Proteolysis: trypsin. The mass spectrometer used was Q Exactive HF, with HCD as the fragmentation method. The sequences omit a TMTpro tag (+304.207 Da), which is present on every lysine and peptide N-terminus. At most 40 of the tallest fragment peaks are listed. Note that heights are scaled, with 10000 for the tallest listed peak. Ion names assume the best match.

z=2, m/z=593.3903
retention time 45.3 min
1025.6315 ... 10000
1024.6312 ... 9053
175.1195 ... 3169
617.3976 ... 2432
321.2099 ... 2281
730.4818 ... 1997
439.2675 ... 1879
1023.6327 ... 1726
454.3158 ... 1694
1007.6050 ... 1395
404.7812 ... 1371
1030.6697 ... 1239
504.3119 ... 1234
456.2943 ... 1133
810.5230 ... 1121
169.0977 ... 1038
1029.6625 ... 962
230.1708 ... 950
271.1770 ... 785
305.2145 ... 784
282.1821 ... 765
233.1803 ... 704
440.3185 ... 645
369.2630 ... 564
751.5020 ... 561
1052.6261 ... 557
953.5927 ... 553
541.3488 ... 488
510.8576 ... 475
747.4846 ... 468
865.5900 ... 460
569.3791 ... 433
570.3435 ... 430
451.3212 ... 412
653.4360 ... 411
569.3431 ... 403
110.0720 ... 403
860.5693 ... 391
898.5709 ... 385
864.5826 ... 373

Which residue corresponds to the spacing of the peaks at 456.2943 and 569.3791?
The separation is 113.0848, consistent with leucine or isoleucine (L/I) at residue mass 113.0841.

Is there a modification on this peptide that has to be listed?
The answer is no.

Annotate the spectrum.
y1 = 175.12, y2-NH3 = 271.18, int. LPA = 282.18, intact tag = 305.21, y4-NH3 = 439.27, y4 = 456.29, b3 = 504.31, y5 = 569.38, b4 = 617.40, b5 = 730.48, y8 = 810.52, b7 = 898.57

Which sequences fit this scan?
- AGALLPAIR, 0.99

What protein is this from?
Laminin subunit alpha-5 (Lama5, Q61001), residues 2183 to 2191; number of other genes with the same peptide: 1.

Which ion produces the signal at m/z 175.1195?
m/z 175.1195 represents y1, namely the last residue (R), charge 1+.

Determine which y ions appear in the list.
y1, y4, y5 and y8.

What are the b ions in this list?
b3, b4, b5 and b7.